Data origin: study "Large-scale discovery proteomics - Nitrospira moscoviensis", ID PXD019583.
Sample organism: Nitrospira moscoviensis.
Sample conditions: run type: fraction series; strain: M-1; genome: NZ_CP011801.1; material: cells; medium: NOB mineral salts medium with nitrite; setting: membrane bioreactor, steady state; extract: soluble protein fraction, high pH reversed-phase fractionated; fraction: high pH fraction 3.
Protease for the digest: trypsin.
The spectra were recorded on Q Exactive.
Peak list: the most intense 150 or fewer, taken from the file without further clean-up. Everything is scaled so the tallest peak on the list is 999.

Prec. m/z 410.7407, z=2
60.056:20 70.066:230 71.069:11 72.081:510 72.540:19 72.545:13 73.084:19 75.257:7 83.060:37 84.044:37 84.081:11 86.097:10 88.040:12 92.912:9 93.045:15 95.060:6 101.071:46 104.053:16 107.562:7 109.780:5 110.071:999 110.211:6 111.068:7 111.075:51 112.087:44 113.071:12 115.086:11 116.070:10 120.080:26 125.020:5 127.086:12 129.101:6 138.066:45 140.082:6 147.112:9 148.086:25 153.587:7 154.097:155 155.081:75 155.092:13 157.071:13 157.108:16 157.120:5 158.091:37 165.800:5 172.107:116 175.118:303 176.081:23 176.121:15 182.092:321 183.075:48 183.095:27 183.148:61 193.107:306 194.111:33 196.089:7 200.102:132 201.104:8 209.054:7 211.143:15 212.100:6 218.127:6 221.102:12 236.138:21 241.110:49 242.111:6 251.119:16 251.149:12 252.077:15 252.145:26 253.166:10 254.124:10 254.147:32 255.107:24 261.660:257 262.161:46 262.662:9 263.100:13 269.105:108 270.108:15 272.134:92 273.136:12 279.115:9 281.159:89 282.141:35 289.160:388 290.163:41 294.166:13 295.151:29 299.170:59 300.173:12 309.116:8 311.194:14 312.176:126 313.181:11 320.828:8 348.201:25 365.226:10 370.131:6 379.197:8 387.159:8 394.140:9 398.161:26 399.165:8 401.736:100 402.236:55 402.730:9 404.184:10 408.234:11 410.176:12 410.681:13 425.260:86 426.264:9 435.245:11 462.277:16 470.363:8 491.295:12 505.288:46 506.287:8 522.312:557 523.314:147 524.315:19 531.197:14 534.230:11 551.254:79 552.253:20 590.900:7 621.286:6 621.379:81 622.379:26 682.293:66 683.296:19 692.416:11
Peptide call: QAVPLHR (high)
PTMs: none; Share of listed intensity explained: 68%; Bonds covered: 6 of 6; Residues the ladder does not order: none
Peak labels:
175.118	y1
312.176	y2
425.260	y3
522.312	y4
261.660	y4++
621.379	y5
311.194	y5++
692.416	y6
200.102	b2
299.170	b3
157.108	y1-H2O
158.091	y1-NH3
294.166	y2-H2O
295.151	y2-NH3
408.234	y3-NH3
505.288	y4-NH3
182.092	b2-H2O
183.075	b2-NH3
281.159	b3-H2O
282.141	b3-NH3
379.197	b4-NH3
491.295	b5-H2O
101.071	a1
172.107	a2
401.736	precursor-H2O++
183.148	PL-CO internal
211.143	PL internal
251.149	LH internal
348.201	PLH internal
70.066	immonium P
72.081	immonium V
84.044	immonium Q-NH3
86.097	immonium L/I
110.071	immonium H
112.087	immonium R-NH3
71.069	immonium P M+1
73.084	immonium V M+1
111.075	immonium H M+1
176.121	y1 M+1
183.095	b2-H2O M+1
201.104	b2 M+1
262.161	y4++ M+1
262.662	y4++ M+2
300.173	b3 M+1
313.181	y2 M+1
402.236	precursor-H2O++ M+1
426.264	y3 M+1
506.287	y4-NH3 M+1
523.314	y4 M+1
524.315	y4 M+2
622.379	y5 M+1